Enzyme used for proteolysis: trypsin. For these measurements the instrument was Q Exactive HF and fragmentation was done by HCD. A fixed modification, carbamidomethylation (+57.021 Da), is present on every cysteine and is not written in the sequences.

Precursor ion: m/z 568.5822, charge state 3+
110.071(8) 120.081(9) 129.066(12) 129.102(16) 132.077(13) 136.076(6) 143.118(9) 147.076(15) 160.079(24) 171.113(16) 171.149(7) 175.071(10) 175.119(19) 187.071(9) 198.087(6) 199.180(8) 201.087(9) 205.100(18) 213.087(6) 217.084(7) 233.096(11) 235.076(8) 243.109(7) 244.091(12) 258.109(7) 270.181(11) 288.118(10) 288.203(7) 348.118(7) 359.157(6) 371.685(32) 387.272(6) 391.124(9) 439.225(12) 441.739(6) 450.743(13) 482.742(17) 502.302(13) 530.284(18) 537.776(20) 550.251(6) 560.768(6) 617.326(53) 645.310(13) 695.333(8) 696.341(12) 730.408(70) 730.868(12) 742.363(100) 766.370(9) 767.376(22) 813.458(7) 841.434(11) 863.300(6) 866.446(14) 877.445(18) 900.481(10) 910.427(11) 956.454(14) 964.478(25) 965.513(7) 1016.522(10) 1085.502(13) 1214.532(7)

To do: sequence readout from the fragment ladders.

In neutral form, the 3+ precursor at m/z 568.5822 has a mass of 1702.725 Da.

y series, C-terminal residue first, counted from water plus a proton (19.018):
y1 175.119: +156.101 = R
y? 530.284: +355.165 = an unassigned stretch
y? 645.310: +115.026 = D
y? 742.363: +97.053 = P
y? 841.434: +99.071 = V
y? 956.454: +115.020 = D
y? 1085.502: +129.048 = E
y? 1214.532: +129.030 = E
The last y ion falls 489.20 short of MH+, which corresponds to an unassigned stretch

b series, reading in from the N-terminus, initial value a proton (1.007):
b2 233.096: +232.089 = a gap consistent with M + T
b3 348.118: +115.022 = D
b? 863.300: +515.182 = an unassigned stretch

Between the cleavages of b 348.118 and y 1214.532, by the precursor mass: 142.09 = maybe A + A

Partial sequence: <232.089>D<142.09>EEDVPD<355.165>R.

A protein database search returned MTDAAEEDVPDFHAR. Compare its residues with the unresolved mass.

232.089: MT, 232.088 by calculation
142.09: AA, 142.074 by calculation
355.165: FHA, 355.164 by calculation
Its calculated mass is 1702.726 Da, and the precursor gives 1702.725.

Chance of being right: 99%
Ions assigned:
110.071 → immonium H
120.081 → immonium F
175.119 → y1
205.100 → a2
233.096 → b2
258.109 → int(DAA)
288.118 → int(TDA)
348.118 → b3
359.157 → int(TDAA)
371.685 → y6++
530.284 → y4
645.310 → y5
742.363 → y6
841.434 → y7
863.300 → b8
956.454 → y8
1085.502 → y9
1214.532 → y10